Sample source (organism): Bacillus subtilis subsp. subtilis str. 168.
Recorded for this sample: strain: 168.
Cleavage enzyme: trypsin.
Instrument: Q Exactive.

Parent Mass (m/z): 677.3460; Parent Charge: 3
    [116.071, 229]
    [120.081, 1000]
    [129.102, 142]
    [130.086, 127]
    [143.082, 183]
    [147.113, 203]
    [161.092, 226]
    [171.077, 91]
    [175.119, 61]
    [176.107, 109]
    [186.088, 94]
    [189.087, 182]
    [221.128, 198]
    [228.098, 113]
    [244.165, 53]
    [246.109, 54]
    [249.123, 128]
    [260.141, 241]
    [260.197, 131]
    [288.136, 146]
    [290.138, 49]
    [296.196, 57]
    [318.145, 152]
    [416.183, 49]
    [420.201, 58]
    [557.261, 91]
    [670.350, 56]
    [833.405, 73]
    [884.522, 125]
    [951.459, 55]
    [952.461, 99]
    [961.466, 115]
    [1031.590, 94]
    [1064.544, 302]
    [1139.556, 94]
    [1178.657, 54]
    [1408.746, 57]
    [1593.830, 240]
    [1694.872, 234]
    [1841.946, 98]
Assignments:
- 147.113: y1
- 260.197: y2
- 884.522: y7
- 1031.590: y8
- 1178.657: y9
- 1408.746: y11
- 1593.830: y13
- 1694.872: y14
- 1841.946: y15
- 189.087: b2
- 129.102: y1-H2O
- 130.086: y1-NH3
- 171.077: b2-H2O
- 318.145: b3-H2O
- 161.092: a2
- 186.088: internal GQ
- 221.128: internal TF-CO
- 249.123: internal TF
- 120.081: immonium F
Proposed sequence: STFTGQETFFPREEILK, 0.99
Calculated mass: 2029.0157 Da; Precursor error: +0.3 ppm; Backbone bonds with an ion: 9 of 16; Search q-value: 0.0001; Precursor neutral mass: 2029.016 Da